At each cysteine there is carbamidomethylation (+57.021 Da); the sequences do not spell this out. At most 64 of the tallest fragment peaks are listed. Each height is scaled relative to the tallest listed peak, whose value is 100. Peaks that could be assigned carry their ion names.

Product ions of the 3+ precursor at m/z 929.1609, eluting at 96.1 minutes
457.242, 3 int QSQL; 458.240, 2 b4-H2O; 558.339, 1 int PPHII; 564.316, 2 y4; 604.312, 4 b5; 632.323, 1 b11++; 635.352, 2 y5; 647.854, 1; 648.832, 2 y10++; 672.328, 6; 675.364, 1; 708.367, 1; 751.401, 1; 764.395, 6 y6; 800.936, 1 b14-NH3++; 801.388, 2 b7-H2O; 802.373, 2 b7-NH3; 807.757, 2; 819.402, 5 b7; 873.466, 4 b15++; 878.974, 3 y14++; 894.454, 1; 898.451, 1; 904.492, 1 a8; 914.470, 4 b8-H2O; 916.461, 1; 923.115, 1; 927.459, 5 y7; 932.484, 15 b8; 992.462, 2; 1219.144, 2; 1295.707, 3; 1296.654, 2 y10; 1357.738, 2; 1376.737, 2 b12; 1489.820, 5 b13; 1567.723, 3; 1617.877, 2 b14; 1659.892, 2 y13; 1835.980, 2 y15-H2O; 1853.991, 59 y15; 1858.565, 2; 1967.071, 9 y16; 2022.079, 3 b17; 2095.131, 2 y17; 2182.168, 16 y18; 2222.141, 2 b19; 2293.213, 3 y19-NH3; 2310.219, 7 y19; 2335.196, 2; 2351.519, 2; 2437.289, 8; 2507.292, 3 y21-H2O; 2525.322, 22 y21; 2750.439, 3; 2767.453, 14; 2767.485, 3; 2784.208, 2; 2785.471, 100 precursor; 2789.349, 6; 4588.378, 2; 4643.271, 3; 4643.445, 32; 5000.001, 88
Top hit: LFSQQSQLPPHIIQQLYEAFIER - 0.99
Modifications: none
Formula: C129H197N33O36
Calculated monoisotopic mass: 2784.4599 Da
Mass error: +0.3 ppm
Backbone bonds with an ion: 17 of 22
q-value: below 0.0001
Observed mass: 2784.461 Da
Order taken from the database: L1-F2, S3-Q4, F20-R23

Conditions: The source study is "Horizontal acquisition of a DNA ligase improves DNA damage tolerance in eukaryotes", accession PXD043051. The sample material stems from Adineta vaga. Experimental condition: material: whole animal soluble protein extract. The enzyme used for digestion was trypsin. Run on timsTOF Pro.